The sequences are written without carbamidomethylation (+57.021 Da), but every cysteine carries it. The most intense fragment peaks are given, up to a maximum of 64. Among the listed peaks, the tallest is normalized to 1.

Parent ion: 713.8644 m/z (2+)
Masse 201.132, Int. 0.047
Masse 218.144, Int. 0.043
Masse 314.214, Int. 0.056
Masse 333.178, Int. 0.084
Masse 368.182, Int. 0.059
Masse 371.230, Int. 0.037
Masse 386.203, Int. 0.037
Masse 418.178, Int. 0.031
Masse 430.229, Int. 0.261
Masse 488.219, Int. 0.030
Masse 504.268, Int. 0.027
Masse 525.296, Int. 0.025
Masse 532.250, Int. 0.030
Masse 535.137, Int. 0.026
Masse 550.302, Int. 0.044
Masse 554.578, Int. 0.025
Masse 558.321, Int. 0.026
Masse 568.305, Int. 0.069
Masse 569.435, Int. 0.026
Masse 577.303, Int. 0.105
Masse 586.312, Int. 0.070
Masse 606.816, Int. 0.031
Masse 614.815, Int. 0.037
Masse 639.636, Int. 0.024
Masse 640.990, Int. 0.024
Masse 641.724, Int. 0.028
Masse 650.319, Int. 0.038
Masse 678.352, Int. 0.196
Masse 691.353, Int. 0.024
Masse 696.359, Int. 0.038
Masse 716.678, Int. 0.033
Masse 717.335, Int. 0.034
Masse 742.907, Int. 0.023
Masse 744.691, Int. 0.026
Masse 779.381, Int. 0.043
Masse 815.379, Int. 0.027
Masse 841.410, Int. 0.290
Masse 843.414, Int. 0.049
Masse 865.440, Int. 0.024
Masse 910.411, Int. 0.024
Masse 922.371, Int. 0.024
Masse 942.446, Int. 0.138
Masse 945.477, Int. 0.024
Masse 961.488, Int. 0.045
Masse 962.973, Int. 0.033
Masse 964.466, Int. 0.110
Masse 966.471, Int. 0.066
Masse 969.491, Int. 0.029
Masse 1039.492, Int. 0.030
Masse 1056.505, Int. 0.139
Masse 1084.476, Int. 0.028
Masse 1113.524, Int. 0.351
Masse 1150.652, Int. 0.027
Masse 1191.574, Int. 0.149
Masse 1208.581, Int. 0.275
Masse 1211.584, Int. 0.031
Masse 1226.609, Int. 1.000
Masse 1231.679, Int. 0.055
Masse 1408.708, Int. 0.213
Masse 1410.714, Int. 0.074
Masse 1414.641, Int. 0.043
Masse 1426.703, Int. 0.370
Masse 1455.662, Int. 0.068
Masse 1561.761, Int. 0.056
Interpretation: TVLGNTYTFPDAK
How sure: 0.99
Mods: none; Molecular formula: C65H99N15O21; Monoisotopic mass: 1425.7140 Da; Precursor error: +0.2 ppm; Matched intensity: 49%; Backbone bonds with an ion: 8 of 12; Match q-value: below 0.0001; Taxon: Flavobacterium johnsoniae; Neutral mass: 1425.714 Da; Order not shown by the fragments: T1-V2, N5-T6, D11-K13
Identified fragments: y3 333.178, b4 371.230, int(LGNT) 386.203, y4 430.229, b6-H2O 568.305, y5 577.303, y6 678.352, y7 841.410, y9 1056.505, y10 1113.524, b11-H2O 1191.574, y11 1226.609

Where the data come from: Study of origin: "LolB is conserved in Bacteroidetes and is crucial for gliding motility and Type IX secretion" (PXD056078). The sample derives from Flavobacterium johnsoniae. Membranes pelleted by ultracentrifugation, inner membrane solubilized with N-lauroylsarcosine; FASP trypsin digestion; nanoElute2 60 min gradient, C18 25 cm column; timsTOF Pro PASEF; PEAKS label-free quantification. Proteolytic enzyme: trypsin. Spectrometer: timsTOF Pro.